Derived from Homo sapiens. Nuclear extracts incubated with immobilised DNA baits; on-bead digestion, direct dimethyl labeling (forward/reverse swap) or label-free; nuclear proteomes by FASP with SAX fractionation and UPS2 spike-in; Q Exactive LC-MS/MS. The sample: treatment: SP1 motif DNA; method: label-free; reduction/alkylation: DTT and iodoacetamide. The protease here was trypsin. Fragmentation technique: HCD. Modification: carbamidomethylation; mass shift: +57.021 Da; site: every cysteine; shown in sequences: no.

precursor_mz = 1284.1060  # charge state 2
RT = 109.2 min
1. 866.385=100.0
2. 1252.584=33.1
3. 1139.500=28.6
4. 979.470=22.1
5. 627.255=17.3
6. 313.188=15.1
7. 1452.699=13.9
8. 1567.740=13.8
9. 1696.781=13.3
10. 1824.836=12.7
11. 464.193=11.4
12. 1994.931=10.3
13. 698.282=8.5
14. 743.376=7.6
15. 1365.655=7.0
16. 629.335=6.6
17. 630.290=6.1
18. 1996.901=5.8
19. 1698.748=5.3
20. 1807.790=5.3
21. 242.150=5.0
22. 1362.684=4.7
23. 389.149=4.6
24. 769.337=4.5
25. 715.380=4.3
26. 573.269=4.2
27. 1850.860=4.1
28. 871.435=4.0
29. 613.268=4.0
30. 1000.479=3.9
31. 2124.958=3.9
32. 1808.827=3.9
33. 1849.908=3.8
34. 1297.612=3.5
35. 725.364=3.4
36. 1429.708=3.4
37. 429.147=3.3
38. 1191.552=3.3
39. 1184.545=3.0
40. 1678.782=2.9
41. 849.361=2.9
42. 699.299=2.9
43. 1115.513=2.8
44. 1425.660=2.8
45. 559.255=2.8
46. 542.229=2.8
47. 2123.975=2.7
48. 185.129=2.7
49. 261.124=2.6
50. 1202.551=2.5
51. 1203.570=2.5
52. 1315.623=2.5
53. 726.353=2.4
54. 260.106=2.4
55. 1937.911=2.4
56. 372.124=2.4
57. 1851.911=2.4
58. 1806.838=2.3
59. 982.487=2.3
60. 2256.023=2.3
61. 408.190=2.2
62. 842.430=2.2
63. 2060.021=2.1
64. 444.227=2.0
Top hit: ALQMEGLQEDSILCLPAAYCER (99%)
Modifications: only the fixed ones; Bonds covered: 17 of 21; Protein match: BCL-6 corepressor (BCOR, Q6W2J9); Protein positions: 997-1018; Protein's organism: Homo sapiens
Identified fragments:
| m/z | ion |
|---|---|
| 464.193 | y(3) |
| 627.255 | y(4) |
| 769.337 | y(6) |
| 866.385 | y(7) |
| 979.470 | y(8) |
| 1139.500 | y(9) |
| 1252.584 | y(10) |
| 1365.655 | y(11) |
| 1452.699 | y(12) |
| 1567.740 | y(13) |
| 1696.781 | y(14) |
| 1824.836 | y(15) |
| 1937.911 | y(16) |
| 1994.931 | y(17) |
| 2123.975 | y(18) |
| 185.129 | b(2) |
| 313.188 | b(3) |
| 444.227 | b(4) |
| 573.269 | b(5) |
| 630.290 | b(6) |
| 743.376 | b(7) |
| 871.435 | b(8) |
| 1000.479 | b(9) |
| 1115.513 | b(10) |
| 1202.551 | b(11) |
| 1315.623 | b(12) |
| 849.361 | y(7)-NH3 |
| 1806.838 | y(15)-H2O |
| 1807.790 | y(15)-NH3 |
| 613.268 | b(6)-NH3 |
| 725.364 | b(7)-H2O |
| 726.353 | b(7)-NH3 |
| 1297.612 | b(12)-H2O |
| 1851.911 | b(17)-H2O |
| 715.380 | a(7) |
| 242.150 | int(LQ) |
| 260.106 | int(QM) |
| 389.149 | int(QME) |